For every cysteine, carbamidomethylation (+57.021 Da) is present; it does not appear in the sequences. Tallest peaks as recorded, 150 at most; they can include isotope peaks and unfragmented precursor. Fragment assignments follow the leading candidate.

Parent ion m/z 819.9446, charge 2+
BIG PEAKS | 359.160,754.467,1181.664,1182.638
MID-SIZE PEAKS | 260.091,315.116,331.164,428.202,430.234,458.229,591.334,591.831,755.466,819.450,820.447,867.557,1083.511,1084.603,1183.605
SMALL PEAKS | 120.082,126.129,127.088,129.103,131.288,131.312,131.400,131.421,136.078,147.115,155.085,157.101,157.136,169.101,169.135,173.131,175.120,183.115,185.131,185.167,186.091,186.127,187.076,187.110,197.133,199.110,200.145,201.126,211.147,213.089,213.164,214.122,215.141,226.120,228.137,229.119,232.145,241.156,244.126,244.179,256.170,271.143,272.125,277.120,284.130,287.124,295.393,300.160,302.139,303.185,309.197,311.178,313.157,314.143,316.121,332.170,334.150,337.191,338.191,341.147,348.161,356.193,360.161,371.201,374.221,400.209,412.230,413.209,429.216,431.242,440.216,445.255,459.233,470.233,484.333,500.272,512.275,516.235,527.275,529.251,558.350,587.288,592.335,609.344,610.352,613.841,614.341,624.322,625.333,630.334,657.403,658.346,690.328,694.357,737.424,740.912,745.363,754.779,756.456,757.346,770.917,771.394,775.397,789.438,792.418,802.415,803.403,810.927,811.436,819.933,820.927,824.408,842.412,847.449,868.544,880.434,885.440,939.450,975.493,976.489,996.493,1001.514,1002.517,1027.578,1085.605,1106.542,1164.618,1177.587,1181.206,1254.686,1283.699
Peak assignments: y1 (175.120), y2 (232.145), y3 (303.185), y4 (374.221), y5 (445.255), y6 (558.350), y7 (657.403), y8 (754.467), y9 (867.557), y10 (1027.578), y11 (1084.603), y12 (1181.664), y12²⁺ (591.334), b2 (187.110), b3 (302.139), b4 (359.160), b5 (458.229), b9 (885.440), y8-NH3 (737.424), y12-NH3 (1164.618), b2-H2O (169.101), b3-H2O (284.130), b4-H2O (341.147), b5-H2O (440.216), a4 (331.164), a5 (430.234), parent-H2O²⁺ (810.927), int(PG-CO) (127.088), int(PG) (155.085), int(LA-CO) (157.136), int(LA) (185.131), int(VL-CO) (185.167), int(LP) (211.147), int(VL) (213.164), int(AAA) (214.122), int(LAA) (256.170), int(SDG) (260.091), int(AAAG) (271.143), int(DGV) (272.125), int(PGC) (315.116), int(PGCL) (428.202), int(PGCLPV) (624.322), int(PGC) isotope (316.121), a4 isotope (332.170), b4 isotope (360.161), a5 isotope (431.242), b5 isotope (459.233), y12²⁺ isotope (591.831), y12²⁺ 2nd isotope (592.335), y8 isotope (755.466), parent-H2O²⁺ isotope (811.436), y11 isotope (1085.605)
Peptide call: VSDGVPGCLPVLAAAGR
ID confidence: 99%
Elemental formula: C70H119N21O22S
Precursor error: +11.4 ppm
Explained intensity: 59%
Bonds covered: 15 of 16
From protein: Methionine--tRNA ligase, cytoplasmic (MARS1, P56192)
Protein positions: 5-21
Organism: Homo sapiens
Specificity: one end was not made by the enzyme

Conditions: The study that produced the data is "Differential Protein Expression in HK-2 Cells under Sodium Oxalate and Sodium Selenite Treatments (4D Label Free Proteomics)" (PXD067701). The origin of the sample is Homo sapiens. Experimental condition: strain: HK-2; material: cells. Protease used: trypsin. MS instrument: Q Exactive | fragmentation: HCD.